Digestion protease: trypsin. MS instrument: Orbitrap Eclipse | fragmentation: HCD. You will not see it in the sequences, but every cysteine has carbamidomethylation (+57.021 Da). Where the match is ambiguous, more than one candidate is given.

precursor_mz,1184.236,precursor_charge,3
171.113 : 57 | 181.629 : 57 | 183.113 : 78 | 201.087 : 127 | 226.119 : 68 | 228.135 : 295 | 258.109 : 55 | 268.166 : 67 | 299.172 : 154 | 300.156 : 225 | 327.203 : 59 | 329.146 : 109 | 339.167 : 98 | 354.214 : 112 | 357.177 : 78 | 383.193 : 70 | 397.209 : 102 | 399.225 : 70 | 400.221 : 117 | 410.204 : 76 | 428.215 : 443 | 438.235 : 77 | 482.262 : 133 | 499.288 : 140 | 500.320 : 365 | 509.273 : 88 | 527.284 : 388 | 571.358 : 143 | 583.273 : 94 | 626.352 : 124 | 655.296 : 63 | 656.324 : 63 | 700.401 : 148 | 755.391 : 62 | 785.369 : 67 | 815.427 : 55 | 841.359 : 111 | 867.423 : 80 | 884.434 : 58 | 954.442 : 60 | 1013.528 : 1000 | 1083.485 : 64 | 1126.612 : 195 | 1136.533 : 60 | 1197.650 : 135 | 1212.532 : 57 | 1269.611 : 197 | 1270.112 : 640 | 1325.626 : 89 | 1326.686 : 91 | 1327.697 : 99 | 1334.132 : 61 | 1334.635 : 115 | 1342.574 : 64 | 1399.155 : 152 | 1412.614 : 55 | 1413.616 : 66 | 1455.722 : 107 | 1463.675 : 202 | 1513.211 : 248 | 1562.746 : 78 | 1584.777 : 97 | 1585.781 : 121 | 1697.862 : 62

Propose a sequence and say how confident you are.
- GAVAEVVEEEPAVEADEELEEEALPTDEAPQKK, high, 99%

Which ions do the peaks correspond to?
1013.528 -> y9; 428.215 -> b5; 527.284 -> b6; 500.320 -> y4; 228.135 -> b3; 300.156 -> int VAE; 1269.611 -> y23++; 1126.612 -> y10; 299.172 -> b4; 700.401 -> y6; 571.358 -> y5; 499.288 -> a6; 1197.650 -> y11; 201.087 -> int AE; 626.352 -> b7; 1585.781 -> y14 isotope; 400.221 -> a5; 1334.635 -> y24++ isotope; 354.214 -> int PQK; 1455.722 -> y13; 397.209 -> int EPAV; 1327.697 -> y12 isotope; 1584.777 -> y14; 583.273 -> int PAVEAD; 1326.686 -> y12; 1325.626 -> y24-NH3++; 509.273 -> b6-H2O; 410.204 -> b5-H2O; 399.225 -> int VAEV; 226.119 -> int PQ; 268.166 -> int PAV; 755.391 -> b8; 1697.862 -> y15; 1334.132 -> y24++; 884.434 -> b9; 171.113 -> int AV; 815.427 -> y7

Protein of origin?
Small subunit processome component 20-like (Utp20, G3H683), residues 874 to 906.

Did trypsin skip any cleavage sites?
Yes, 1; the enzyme did not cut after K32.

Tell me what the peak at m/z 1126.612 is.
m/z 1126.612 is identified as y10, representing the last 10 residues (LPTDEAPQKK), charge 1+.

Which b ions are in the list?
b3, b4, b5, b6, b7, b8 and b9.